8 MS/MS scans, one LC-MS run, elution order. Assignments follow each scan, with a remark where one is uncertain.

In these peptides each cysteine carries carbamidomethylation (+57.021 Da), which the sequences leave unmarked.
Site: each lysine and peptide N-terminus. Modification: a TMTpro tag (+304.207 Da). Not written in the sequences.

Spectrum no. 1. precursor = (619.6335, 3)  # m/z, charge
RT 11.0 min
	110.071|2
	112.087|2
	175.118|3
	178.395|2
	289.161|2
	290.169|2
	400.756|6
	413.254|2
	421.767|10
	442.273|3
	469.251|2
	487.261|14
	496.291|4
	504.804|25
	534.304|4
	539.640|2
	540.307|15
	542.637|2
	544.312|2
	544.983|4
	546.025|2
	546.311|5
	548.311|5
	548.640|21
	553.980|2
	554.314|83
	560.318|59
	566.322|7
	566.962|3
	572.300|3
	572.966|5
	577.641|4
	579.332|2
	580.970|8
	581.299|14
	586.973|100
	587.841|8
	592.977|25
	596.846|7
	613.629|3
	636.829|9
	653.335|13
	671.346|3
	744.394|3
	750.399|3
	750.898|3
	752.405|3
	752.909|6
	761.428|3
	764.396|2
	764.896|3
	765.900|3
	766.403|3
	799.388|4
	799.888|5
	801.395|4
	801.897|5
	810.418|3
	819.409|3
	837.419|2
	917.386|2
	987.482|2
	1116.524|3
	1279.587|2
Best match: GRPARPS[+79.9663]PS[+79.9663]PTGGR
Chance of being right: 90%
Peak assignments: [(175.118, "y(1)"), (289.161, "y(3)"), (487.261, "y(5)"), (421.767, "b(5)^2+"), (469.251, "y(5)-H2O"), (653.335, "y(7)-H3PO4"), (917.386, "y(9)-H3PO4"), (413.254, "b(5)-NH3^2+"), (504.804, "b(7)-H3PO4^2+"), (636.829, "b(9)-H3PO4^2+"), (764.396, "b(12)-H3PO4^2+"), (586.973, "prec-H3PO4^3+"), (613.629, "prec-H2O^3+"), (112.087, "Imm-R-NH3"), (764.896, "b(12)-H3PO4^2+ isotope")]

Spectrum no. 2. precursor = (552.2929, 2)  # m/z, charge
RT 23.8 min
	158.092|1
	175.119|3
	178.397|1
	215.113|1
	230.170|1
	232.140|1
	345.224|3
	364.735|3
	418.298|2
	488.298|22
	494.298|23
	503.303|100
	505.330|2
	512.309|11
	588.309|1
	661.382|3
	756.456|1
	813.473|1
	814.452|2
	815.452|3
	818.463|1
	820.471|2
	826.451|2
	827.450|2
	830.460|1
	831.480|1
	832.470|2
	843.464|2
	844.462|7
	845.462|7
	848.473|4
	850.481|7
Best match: LSS[+79.9663]SLGR
Chance of being right: 55%
Other candidates: LSSS[+79.9663]LGR (confidence 40%)
Same sequence; the site is what is uncertain.
Peak assignments, assuming the first: [(175.119, "y(1)"), (232.140, "y(2)"), (345.224, "y(3)"), (418.298, "b(1)"), (505.330, "b(2)"), (158.092, "y(1)-NH3"), (215.113, "y(2)-NH3"), (588.309, "y(6)-H3PO4"), (661.382, "b(4)-H3PO4"), (831.480, "b(6)-H3PO4"), (503.303, "prec-H3PO4^2+")]

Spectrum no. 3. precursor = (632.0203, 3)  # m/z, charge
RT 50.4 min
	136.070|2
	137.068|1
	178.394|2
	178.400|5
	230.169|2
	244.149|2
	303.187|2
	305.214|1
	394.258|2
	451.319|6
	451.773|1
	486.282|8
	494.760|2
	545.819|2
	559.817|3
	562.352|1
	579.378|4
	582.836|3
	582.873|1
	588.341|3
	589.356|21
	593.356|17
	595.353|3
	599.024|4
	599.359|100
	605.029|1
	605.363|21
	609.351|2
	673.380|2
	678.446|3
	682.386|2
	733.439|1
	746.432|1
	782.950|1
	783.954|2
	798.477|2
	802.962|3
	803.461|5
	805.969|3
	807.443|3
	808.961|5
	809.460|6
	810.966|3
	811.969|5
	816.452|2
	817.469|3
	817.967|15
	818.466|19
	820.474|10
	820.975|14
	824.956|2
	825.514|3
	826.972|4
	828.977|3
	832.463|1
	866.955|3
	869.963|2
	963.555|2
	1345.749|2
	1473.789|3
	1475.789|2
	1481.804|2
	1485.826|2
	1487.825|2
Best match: GSRPLSS[+79.9663]FVQK
Chance of being right: 95%
Other candidates: GSRPLS[+79.9663]SFVQK (confidence 5%)
Same sequence; the site is what is uncertain.
Peak assignments, assuming the first: [(451.319, "y(1)"), (579.378, "y(2)"), (678.446, "y(3)"), (825.514, "y(4)"), (605.363, "b(3)"), (303.187, "b(3)^2+"), (451.773, "b(6)^2+"), (562.352, "y(2)-NH3"), (588.341, "b(3)-NH3"), (798.477, "b(5)-NH3"), (486.282, "b(7)-H3PO4^2+"), (559.817, "b(8)-H3PO4^2+"), (609.351, "b(9)-H3PO4^2+"), (1345.749, "b(10)-H3PO4"), (673.380, "b(10)-H3PO4^2+"), (599.359, "prec-H3PO4^3+"), (305.214, "tag ion")]

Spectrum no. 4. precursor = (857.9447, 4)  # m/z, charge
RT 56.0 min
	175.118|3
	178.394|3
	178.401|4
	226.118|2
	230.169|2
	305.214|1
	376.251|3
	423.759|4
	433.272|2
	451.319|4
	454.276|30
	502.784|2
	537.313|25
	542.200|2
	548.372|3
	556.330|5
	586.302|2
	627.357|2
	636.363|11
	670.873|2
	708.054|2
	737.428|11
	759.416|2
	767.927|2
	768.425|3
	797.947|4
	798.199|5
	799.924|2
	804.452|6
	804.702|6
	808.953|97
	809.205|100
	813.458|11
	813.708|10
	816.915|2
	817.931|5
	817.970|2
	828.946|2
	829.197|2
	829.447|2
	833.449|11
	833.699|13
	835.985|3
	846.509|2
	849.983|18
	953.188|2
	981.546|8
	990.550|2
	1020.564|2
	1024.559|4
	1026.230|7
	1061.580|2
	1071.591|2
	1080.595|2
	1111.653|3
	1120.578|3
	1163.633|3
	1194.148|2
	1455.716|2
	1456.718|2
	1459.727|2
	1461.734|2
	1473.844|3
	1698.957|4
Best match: AATAARPPAPPPAPQPPS[+79.9663]PTPS[+79.9663]PPRPTLAR
Chance of being right: 85%
Other candidates: AATAARPPAPPPAPQPPSPT[+79.9663]PS[+79.9663]PPRPTLAR (confidence 5%)
Same sequence; the site is what is uncertain.
Peak assignments, assuming the first: [(175.118, "y(1)"), (454.276, "y(8)^2+"), (586.302, "y(10)^2+"), (376.251, "b(1)"), (846.509, "b(6)"), (423.759, "b(6)^2+"), (1111.653, "b(9)"), (556.330, "b(9)^2+"), (1473.844, "b(13)"), (737.428, "b(13)^2+"), (1698.957, "b(15)"), (849.983, "b(15)^2+"), (537.313, "y(10)-H3PO4^2+"), (636.363, "y(12)-H3PO4^2+"), (816.915, "y(15)-H3PO4^2+"), (981.546, "b(18)-H3PO4^2+"), (1080.595, "b(20)-H3PO4^2+"), (1120.578, "b(20)-H2O^2+"), (833.449, "prec-H3PO4^4+"), (305.214, "tag ion"), (833.699, "prec-H3PO4^4+ isotope")]

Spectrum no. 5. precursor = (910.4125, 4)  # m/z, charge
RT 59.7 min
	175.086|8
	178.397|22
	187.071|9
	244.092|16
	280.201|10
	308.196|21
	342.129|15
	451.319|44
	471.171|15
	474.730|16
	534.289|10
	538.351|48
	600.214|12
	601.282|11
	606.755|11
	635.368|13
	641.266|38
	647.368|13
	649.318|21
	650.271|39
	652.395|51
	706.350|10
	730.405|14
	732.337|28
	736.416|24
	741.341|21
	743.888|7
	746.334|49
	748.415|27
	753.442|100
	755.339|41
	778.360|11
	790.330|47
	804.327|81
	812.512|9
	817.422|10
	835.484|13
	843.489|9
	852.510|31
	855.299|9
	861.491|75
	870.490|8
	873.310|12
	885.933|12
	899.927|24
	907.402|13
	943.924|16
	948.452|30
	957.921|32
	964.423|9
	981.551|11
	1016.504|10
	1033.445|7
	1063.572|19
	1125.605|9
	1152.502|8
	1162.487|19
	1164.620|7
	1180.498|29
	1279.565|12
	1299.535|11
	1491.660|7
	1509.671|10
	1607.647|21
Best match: ERECS[+79.9663]PS[+79.9663]SPLPPLPEDEEGSEVTNSK
Chance of being right: 60%
Other candidates: ERECS[+79.9663]PSS[+79.9663]PLPPLPEDEEGSEVTNSK (confidence 30%)
Same sequence; the site is what is uncertain.
Peak assignments, assuming the first: [(451.319, "y(1)"), (538.351, "y(2)"), (652.395, "y(3)"), (753.442, "y(4)"), (852.510, "y(5)"), (981.551, "y(6)"), (1125.605, "y(8)"), (1016.504, "y(16)^2+"), (1607.647, "b(10)"), (804.327, "b(10)^2+"), (957.921, "b(13)^2+"), (635.368, "y(3)-NH3"), (736.416, "y(4)-NH3"), (835.484, "y(5)-NH3"), (741.341, "y(11)-NH3^2+"), (948.452, "b(5)-H3PO4"), (474.730, "b(5)-H3PO4^2+"), (606.755, "b(7)-H3PO4^2+"), (1299.535, "b(8)-H3PO4"), (650.271, "b(8)-H3PO4^2+"), (1509.671, "b(10)-H3PO4"), (755.339, "b(10)-H3PO4^2+"), (187.071, "int EG"), (308.196, "int PLP"), (342.129, "int PED"), (471.171, "int PEDE"), (534.289, "int PPLPE"), (600.214, "int PEDEE"), (649.318, "int PPLPED")]

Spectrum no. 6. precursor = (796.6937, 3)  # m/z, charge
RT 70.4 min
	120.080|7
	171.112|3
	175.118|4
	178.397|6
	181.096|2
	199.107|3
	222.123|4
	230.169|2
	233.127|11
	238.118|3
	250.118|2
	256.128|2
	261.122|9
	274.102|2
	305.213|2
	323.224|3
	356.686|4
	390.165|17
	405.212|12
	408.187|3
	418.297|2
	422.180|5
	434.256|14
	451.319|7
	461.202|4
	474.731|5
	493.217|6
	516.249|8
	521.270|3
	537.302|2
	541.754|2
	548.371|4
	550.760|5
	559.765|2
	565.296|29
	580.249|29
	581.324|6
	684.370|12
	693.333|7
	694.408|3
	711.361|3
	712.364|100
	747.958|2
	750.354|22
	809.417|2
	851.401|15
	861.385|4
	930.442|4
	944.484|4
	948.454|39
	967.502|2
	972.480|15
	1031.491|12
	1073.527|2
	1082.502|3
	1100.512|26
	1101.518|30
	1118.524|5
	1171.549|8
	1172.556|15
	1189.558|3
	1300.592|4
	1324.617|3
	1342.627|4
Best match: EMFPYEAST[+79.9663]PTGISASCR
Chance of being right: 98%
Peak assignments: [(175.118, "y(1)"), (422.180, "y(3)"), (493.217, "y(4)"), (580.249, "y(5)"), (693.333, "y(6)"), (750.354, "y(7)"), (851.401, "y(8)"), (948.454, "y(9)"), (474.731, "y(9)^2+"), (434.256, "b(1)"), (565.296, "b(2)"), (712.364, "b(3)"), (809.417, "b(4)"), (972.480, "b(5)"), (1101.518, "b(6)"), (1172.556, "b(7)"), (930.442, "y(9)-H2O"), (1031.491, "y(10)-H3PO4"), (516.249, "y(10)-H3PO4^2+"), (1118.524, "y(11)-H3PO4"), (559.765, "y(11)-H3PO4^2+"), (1189.558, "y(12)-H3PO4"), (1342.627, "b(9)-H3PO4"), (537.302, "a(2)"), (684.370, "a(3)"), (944.484, "a(5)"), (1073.527, "a(6)"), (171.112, "int GI"), (181.096, "int PT-H2O"), (199.107, "int PT"), (233.127, "int PY-CO"), (238.118, "int PTG-H2O"), (256.128, "int PTG"), (261.122, "int PY"), (390.165, "int PYE"), (461.202, "int PYEA"), (120.080, "Imm-F"), (305.213, "tag ion")]

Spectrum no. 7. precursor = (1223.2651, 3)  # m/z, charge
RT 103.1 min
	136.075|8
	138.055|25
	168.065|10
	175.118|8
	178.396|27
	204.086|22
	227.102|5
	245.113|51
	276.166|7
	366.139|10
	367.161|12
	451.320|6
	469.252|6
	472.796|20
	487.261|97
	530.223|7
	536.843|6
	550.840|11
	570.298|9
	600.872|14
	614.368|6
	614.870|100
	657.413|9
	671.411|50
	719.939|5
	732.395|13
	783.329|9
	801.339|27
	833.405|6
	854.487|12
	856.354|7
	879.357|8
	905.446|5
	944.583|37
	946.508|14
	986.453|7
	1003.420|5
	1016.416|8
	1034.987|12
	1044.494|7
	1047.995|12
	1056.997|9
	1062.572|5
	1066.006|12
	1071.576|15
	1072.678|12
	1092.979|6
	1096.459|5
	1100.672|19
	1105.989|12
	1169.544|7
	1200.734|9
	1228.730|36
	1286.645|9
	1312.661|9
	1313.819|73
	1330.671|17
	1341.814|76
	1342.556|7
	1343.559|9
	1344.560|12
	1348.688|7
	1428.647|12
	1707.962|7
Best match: RVVLGDGVQLPPGDYSTT[+79.9663]PGGTLFSTT[+79.9663]PGGTR
Chance of being right: 70%
Other candidates: RVVLGDGVQLPPGDYS[+79.9663]TTPGGTLFSTT[+79.9663]PGGTR (confidence 10%); RVVLGDGVQLPPGDYST[+79.9663]TPGGTLFSTT[+79.9663]PGGTR (confidence 5%); another sequence or form (confidence 15%)
Same sequence; the site is what is uncertain.
Peak assignments, assuming the first: [(175.118, "y(1)"), (276.166, "y(2)"), (487.261, "y(5)"), (856.354, "y(8)"), (1003.420, "y(9)"), (1428.647, "y(14)"), (944.583, "b(6)"), (472.796, "b(6)^2+"), (1100.672, "b(8)"), (550.840, "b(8)^2+"), (1228.730, "b(9)"), (614.870, "b(9)^2+"), (1341.814, "b(10)"), (671.411, "b(10)^2+"), (719.939, "b(11)^2+"), (1707.962, "b(14)"), (854.487, "b(14)^2+"), (469.252, "y(5)-H2O"), (570.298, "y(6)-H3PO4"), (905.446, "y(9)-H3PO4"), (1330.671, "y(14)-H3PO4"), (1071.576, "b(18)-H3PO4^2+"), (1072.678, "a(8)"), (1200.734, "a(9)"), (1313.819, "a(10)"), (367.161, "int PPGD"), (530.223, "int PPGDY"), (136.075, "Imm-Y")]

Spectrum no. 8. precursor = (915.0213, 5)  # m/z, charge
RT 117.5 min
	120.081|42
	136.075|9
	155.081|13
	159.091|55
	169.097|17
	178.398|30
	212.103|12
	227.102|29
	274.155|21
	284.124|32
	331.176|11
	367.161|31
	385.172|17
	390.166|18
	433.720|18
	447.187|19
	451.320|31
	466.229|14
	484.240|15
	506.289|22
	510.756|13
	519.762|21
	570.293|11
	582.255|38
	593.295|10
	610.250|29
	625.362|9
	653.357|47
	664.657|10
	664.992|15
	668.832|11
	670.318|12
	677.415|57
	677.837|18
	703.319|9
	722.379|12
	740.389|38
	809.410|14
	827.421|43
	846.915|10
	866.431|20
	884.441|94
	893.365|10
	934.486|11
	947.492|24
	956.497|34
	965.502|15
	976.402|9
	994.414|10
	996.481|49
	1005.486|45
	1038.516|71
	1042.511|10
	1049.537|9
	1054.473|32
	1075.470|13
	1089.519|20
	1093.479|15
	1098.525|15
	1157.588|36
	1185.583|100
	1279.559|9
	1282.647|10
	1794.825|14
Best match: SNFSSGPGFPEYGYPADTVWPAMEQVS[+79.9663]SRPTS[+79.9663]PEK
Chance of being right: 45%
Other candidates: SNFSSGPGFPEYGYPADTVWPAMEQVSS[+79.9663]RPTS[+79.9663]PEK (confidence 35%); another sequence or form (confidence 20%)
Same sequence; the site is what is uncertain.
Peak assignments, assuming the first: [(451.320, "y(1)"), (677.415, "y(3)"), (1042.511, "y(6)"), (1054.473, "y(15)^2+"), (703.319, "y(15)^3+"), (506.289, "b(2)"), (653.357, "b(3)"), (740.389, "b(4)"), (827.421, "b(5)"), (884.441, "b(6)"), (1038.516, "b(8)"), (1185.583, "b(9)"), (1282.647, "b(10)"), (1794.825, "b(14)"), (677.837, "y(9)-H3PO4^2+"), (1005.486, "y(15)-H3PO4^2+"), (1098.525, "y(16)-H3PO4^2+"), (722.379, "b(4)-H2O"), (809.410, "b(5)-H2O"), (866.431, "b(6)-H2O"), (625.362, "a(3)"), (1157.588, "a(9)"), (155.081, "int GP"), (169.097, "int PA"), (212.103, "int GPG"), (227.102, "int PE"), (284.124, "int PAD"), (385.172, "int PADT"), (390.166, "int PEY"), (447.187, "int PEYG"), (484.240, "int PADTV"), (610.250, "int PEYGY"), (670.318, "int PADTVW"), (120.081, "Imm-F"), (136.075, "Imm-Y"), (159.091, "Imm-W")]

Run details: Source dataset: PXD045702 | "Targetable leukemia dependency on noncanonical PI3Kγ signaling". The sample was prepared from Homo sapiens. Recorded for this sample: extract: phosphopeptide enrichment (Fe-NTA). The proteins underwent trypsin digestion. Tandem mass spectra were obtained on Orbitrap Fusion Lumos by means of HCD fragmentation.